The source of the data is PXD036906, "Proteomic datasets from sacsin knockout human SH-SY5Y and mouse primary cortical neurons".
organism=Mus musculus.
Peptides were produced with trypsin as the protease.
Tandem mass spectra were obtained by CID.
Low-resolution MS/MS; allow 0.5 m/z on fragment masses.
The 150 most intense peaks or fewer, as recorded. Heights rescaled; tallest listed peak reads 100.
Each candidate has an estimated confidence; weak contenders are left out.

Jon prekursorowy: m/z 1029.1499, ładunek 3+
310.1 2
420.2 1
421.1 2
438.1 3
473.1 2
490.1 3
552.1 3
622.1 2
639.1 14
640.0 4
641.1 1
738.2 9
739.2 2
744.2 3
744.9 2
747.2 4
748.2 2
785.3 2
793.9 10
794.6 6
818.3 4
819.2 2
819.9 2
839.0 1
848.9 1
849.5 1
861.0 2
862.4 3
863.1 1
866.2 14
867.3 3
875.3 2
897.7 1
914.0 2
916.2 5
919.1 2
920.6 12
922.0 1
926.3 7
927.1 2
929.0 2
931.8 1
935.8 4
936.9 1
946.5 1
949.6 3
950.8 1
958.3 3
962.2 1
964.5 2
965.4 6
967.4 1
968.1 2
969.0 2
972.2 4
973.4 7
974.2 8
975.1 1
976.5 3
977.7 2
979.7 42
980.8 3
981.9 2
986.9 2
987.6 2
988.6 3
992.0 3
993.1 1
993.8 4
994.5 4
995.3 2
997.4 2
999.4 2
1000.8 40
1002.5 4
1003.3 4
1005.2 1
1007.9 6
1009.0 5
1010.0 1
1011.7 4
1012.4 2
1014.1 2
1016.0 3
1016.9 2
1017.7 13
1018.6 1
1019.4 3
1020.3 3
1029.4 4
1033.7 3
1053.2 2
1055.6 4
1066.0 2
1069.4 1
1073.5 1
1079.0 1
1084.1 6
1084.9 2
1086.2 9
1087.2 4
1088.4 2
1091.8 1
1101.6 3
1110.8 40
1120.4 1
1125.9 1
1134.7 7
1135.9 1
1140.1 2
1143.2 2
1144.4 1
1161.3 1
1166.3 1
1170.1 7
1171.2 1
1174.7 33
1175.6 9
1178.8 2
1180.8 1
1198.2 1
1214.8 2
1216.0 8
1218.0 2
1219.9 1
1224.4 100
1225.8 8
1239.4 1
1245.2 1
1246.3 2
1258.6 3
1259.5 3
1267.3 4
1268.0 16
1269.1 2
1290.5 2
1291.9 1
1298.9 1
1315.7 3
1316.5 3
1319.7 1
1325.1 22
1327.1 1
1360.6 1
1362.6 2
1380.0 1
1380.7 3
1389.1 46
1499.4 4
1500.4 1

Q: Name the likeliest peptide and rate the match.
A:
* (+229.16)-FVTAVATGGPDNQVHFEGYQVSNQC(+57.02)M, probability 99%

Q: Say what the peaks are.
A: 310.1 is y2, 438.1 is y3, 552.1 is y4, 639.1 is y5, 738.2 is y6, 866.2 is y7, 1086.2 is y9, 1499.4 is y12, 920.6 is y15²⁺, 1055.6 is y18²⁺, 1170.1 is y21²⁺, 818.3 is b6, 976.5 is b8, 793.9 is b14²⁺, 862.4 is b15²⁺, 935.8 is b16²⁺, 1000.8 is b17²⁺, 1110.8 is b19²⁺, 1174.7 is b20²⁺, 1224.4 is b21²⁺, 1268.0 is b22²⁺, 1325.1 is b23²⁺, 1389.1 is b24²⁺, 1017.7 is y17-H2O²⁺, 1216.0 is b21-NH3²⁺, 640.0 is y5 iso1, 739.2 is y6 iso1, 819.2 is b6 iso1, 867.3 is y7 iso1, 1087.2 is y9 iso1, 1500.4 is y12 iso1

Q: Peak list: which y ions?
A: y2, y3, y4, y5, y6, y7, y9, y12, y15, y18 and y21.

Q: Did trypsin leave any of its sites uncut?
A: Count: 0.

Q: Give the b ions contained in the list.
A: b6, b8, b14, b15, b16, b17, b19, b20, b21, b22, b23 and b24.

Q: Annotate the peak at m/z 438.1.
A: m/z 438.1, ion y3, the last 3 residues (QCM), charge 1+.